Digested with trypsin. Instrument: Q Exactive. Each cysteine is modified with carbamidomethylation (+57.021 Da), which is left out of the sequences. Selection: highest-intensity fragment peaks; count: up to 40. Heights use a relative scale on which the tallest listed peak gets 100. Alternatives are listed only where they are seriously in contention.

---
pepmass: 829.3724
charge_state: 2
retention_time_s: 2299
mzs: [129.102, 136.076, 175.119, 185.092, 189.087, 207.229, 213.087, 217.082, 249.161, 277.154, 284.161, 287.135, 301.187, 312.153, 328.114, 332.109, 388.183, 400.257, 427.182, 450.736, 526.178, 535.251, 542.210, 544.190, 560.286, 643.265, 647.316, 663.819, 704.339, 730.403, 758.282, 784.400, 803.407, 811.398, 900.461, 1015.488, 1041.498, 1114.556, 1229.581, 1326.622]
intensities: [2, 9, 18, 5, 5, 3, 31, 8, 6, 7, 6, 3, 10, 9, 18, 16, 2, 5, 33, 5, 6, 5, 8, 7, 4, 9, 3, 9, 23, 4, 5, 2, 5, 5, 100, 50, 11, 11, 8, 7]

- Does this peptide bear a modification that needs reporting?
  No, none to report.

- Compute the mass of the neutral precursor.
  (m/z − 1.00728) × 2 = 1656.730 Da.

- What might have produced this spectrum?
  TDDPDVDPVGSCVGPK (0.99)

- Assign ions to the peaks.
  y(3)+: 301.187
y(4)+: 400.257
y(5)+: 560.286
y(6)+: 647.316
y(7)+: 704.339
y(8)+: 803.407
y(9)+: 900.461
y(9)++: 450.736
y(10)+: 1015.488
y(11)+: 1114.556
y(12)+: 1229.581
y(13)++: 663.819
b(2)+: 217.082
b(3)+: 332.109
b(5)+: 544.190
b(7)+: 758.282
y(1)-H2O+: 129.102
y(3)-NH3+: 284.161
b(5)-H2O+: 526.178
a(2)+: 189.087
DP-CO internal: 185.092
DP internal: 213.087
PDV internal: 312.153
DDP internal: 328.114
DPDV internal: 427.182

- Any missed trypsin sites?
  None present.

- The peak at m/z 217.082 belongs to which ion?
  The m/z 217.082 peak is b(2)+, meaning the first 2 residues (TD), charge 1+.

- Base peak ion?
  Assignment for m/z 900.461: y(9)+, i.e. the last 9 residues (PVGSCVGPK), charge 1+.